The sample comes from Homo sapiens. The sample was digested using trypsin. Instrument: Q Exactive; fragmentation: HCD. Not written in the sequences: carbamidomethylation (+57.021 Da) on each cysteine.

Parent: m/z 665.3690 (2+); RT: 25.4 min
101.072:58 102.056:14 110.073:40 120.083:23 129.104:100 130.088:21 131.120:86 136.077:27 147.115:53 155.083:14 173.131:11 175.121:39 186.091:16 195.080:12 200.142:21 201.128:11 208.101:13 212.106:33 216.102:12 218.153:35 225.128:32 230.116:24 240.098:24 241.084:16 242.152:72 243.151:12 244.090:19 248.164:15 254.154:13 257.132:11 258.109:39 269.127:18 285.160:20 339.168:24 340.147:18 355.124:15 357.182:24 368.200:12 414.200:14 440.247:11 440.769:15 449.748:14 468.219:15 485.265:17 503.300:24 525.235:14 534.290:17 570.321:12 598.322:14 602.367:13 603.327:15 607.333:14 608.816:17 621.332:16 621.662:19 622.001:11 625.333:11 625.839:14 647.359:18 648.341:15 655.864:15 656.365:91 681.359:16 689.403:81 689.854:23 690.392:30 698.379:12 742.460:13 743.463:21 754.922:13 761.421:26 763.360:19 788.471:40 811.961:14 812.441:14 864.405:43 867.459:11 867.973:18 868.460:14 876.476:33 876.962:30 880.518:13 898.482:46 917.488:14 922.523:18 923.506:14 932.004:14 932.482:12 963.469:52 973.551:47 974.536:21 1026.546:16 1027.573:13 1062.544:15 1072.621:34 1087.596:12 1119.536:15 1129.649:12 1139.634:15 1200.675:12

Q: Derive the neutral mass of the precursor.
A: A neutral mass of 1328.723 Da follows from (m/z − 1.00728) × 2.

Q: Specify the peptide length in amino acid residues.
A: A total of 12 residues.

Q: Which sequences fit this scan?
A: QEVGQVSVSLQR
Posterior probability: 99%
Other contenders: none in contention

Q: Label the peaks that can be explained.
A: {"y(1)": 175.121, "y(4)": 503.300, "y(5)": 602.367, "y(6)": 689.403, "y(7)": 788.471, "y(9)": 973.551, "y(10)": 1072.621, "b(2)": 258.109, "b(3)": 357.182, "b(4)": 414.200, "b(2)-18": 240.098, "b(2)-17": 241.084, "b(3)-18": 339.168, "b(5)-17": 525.235, "a(1)": 101.072, "a(2)": 230.116, "precursor-18^2": 656.365, "int VGQ": 285.160, "Imm-E": 102.056}

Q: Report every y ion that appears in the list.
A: y1, y4, y5, y6, y7, y9 and y10.